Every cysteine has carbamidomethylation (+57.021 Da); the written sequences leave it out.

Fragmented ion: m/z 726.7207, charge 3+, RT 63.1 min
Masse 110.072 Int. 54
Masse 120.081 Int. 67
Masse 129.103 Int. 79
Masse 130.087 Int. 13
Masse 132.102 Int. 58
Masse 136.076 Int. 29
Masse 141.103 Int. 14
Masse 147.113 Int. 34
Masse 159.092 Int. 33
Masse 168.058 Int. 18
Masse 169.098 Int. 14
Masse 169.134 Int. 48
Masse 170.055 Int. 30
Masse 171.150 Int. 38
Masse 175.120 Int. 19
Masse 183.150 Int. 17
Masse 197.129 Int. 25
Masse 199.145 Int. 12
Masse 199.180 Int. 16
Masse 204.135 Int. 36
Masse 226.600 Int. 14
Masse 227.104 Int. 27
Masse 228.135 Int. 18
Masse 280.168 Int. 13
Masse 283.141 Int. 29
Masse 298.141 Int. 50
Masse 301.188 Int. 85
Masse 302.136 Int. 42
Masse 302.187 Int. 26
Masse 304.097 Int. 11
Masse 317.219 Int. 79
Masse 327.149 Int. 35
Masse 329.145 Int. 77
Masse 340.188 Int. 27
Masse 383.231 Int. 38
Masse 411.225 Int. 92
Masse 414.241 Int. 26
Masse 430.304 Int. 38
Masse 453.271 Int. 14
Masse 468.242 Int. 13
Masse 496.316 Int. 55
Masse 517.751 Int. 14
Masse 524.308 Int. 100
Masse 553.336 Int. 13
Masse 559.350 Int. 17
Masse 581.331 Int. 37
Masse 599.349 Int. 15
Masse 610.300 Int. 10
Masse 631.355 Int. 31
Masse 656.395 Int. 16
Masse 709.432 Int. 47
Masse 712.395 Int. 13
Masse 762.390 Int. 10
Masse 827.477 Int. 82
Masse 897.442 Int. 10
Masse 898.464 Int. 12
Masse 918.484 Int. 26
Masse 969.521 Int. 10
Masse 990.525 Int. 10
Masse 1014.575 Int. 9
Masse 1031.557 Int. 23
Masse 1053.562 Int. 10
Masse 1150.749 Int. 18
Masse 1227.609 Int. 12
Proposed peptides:
- KYFEDLTHLLGVQVQEMK 0.90
PTMs: none
Chemical formula: C99H156N24O29S
Error: +9.7 ppm
Explained intensity: 18%
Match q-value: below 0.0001
Order taken from the database: K1-T7, G11-V12, Q13-M17
Peak labels:
mz,ion
110.072,Imm-H
120.081,Imm-F
129.103,y1-H2O+
130.087,y1-NH3+
136.076,Imm-Y
147.113,y1+
517.751,b8++
762.390,y6+
897.442,b7+
918.484,y8+
1031.557,y9+

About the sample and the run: The sample is from Arabidopsis thaliana. Proteins were digested with trypsin. Fragmentation was carried out by HCD, with Orbitrap Exploris 240 as the instrument.